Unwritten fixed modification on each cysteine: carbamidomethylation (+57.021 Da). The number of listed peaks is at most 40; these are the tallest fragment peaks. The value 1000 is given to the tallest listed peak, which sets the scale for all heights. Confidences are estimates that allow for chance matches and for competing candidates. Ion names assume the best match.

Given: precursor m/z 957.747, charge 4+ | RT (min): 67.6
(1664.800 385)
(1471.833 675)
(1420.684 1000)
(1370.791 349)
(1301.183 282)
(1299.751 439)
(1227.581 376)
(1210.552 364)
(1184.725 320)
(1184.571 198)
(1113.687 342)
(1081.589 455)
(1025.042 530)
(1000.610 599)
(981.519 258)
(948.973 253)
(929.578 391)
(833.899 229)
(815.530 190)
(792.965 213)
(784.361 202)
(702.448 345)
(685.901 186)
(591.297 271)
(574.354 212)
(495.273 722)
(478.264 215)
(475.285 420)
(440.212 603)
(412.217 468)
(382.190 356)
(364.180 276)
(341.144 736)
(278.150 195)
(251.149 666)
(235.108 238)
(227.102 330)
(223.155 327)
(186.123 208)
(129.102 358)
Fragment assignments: [(129.10, "y(1)-H2O"), (227.10, "int. EP"), (235.11, "int. SF"), (341.14, "int. PEN"), (412.22, "b(3)-NH3"), (440.21, "int. VPEN"), (475.29, "y(4)"), (574.35, "y(5)"), (685.90, "y(13)++"), (702.45, "y(6)"), (784.36, "b(14)++"), (792.97, "y(15)++"), (815.53, "y(7)"), (833.90, "b(15)++"), (929.58, "y(8)"), (981.52, "y(18)++"), (1000.61, "y(9)"), (1025.04, "y(19)++"), (1081.59, "y(20)++"), (1113.69, "y(10)"), (1184.73, "y(11)"), (1210.55, "b(11)-NH3"), (1227.58, "b(11)"), (1299.75, "y(12)"), (1301.18, "y(24)++"), (1370.79, "y(13)"), (1471.83, "y(14)")]
Peptide: (+43.01)-KKEPVGDDESVPENVLSFDDLTADALANLKVSQIK - 0.99
Modified residues: carbamylation on the N-terminus
Molecular formula: C166H271N43O60
Protein match: Serine--tRNA ligase, cytoplasmic (SARS1, P49591)
Protein's organism: Homo sapiens
Neutral mass: 3826.959 Da
Residues the ladder does not order: K1-V11, P12-N14, F18-D20, S32-K35

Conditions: The sample derives from Homo sapiens. The sample: clinical group: histologically normal; time: fetal; material: testis; extract: basic reversed-phase peptide fractionation; method: basic reversed-phase fractionation, LTQ Orbitrap Elite; fraction: 28. Enzyme: trypsin. Ions fragmented via HCD.